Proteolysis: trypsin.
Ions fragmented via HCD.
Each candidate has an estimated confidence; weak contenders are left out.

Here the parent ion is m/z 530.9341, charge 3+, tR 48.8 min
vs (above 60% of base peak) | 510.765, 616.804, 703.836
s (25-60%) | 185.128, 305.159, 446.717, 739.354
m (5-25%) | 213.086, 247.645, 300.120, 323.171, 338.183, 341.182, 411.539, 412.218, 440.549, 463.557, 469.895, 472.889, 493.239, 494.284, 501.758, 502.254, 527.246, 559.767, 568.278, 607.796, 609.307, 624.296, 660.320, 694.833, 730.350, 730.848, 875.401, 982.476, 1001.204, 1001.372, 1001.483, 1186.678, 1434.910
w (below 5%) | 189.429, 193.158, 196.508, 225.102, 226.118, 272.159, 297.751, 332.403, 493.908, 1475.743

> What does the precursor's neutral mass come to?
The m/z less the proton mass (1.00728), all multiplied by 3, is 1589.780 Da.

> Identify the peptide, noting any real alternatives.
LASSPDKPADDRYR
Estimated confidence: 0.99

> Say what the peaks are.
338.183 [y2] | 494.284 [y3] | 247.645 [y3++] | 609.307 [y4] | 305.159 [y4++] | 446.717 [y7++] | 510.765 [y8++] | 568.278 [y9++] | 616.804 [y10++] | 660.320 [y11++] | 440.549 [y11+++] | 703.836 [y12++] | 739.354 [y13++] | 493.239 [y13+++] | 185.128 [b2] | 272.159 [b3] | 982.476 [b10] | 875.401 [y7-NH3] | 501.758 [y8-H2O++] | 502.254 [y8-NH3++] | 559.767 [y9-NH3++] | 607.796 [y10-H2O++] | 694.833 [y12-H2O++] | 730.350 [y13-H2O++] | 730.848 [y13-NH3++] | 341.182 [b4-H2O] | 213.086 [internal PD] | 300.120 [internal SPD] | 412.218 [internal DKPA] | 624.296 [internal PDKPAD]